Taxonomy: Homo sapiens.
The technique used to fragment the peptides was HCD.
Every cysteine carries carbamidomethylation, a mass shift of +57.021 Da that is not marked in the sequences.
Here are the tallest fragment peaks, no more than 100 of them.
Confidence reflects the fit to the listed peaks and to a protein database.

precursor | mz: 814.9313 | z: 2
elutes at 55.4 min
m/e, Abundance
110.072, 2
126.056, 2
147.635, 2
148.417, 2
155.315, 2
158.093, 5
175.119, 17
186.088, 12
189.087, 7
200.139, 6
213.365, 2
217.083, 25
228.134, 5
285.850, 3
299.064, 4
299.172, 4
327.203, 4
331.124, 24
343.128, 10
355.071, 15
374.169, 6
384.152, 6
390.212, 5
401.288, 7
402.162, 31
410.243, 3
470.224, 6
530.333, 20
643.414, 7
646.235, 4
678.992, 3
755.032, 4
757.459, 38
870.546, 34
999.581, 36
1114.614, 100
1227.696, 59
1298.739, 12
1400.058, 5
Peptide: SENALDELNIELLR
Chance of being right: 99%
Modifications: none; Chemical formula: C69H117N19O26; Calculated mass: 1627.8417 Da; Error: +3.9 ppm; Protein's organism: Homo sapiens; Order not fixed by the main ion series: S1-E2
Interpreted peaks: [(175.119, "y1"), (401.288, "y3"), (530.333, "y4"), (643.414, "y5"), (757.459, "y6"), (870.546, "y7"), (999.581, "y8"), (1114.614, "y9"), (1227.696, "y10"), (1298.739, "y11"), (217.083, "b2"), (331.124, "b3"), (402.162, "b4"), (158.093, "y1-NH3"), (384.152, "b4-H2O"), (189.087, "a2"), (374.169, "a4"), (186.088, "internal-NA"), (200.139, "internal-LN-CO"), (228.134, "internal-LN"), (299.172, "internal-NAL")]